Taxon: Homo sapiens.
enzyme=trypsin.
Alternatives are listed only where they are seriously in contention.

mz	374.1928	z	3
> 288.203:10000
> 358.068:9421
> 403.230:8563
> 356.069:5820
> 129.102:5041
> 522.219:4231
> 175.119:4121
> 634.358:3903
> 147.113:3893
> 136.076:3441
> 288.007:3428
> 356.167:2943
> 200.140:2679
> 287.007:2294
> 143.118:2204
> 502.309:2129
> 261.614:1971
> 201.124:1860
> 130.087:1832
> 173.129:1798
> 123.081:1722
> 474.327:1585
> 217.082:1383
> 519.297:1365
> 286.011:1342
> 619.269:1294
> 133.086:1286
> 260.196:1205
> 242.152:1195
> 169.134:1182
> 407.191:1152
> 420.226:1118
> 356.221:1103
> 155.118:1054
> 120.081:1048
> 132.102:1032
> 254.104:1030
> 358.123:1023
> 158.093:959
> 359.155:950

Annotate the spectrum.
175.119 (y1); 288.203 (y2); 403.230 (y3); 407.191 (b3); 522.219 (b4); 261.614 (b4²⁺); 619.269 (b5); 158.093 (y1-NH3); 359.155 (int(KDD)); 136.076 (Y immonium)

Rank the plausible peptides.
YKDDPVDLR (high)

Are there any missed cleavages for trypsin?
Yes, 1; the enzyme did not cut after K2.

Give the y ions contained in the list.
y1, y2 and y3.

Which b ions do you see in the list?
b3, b4 and b5.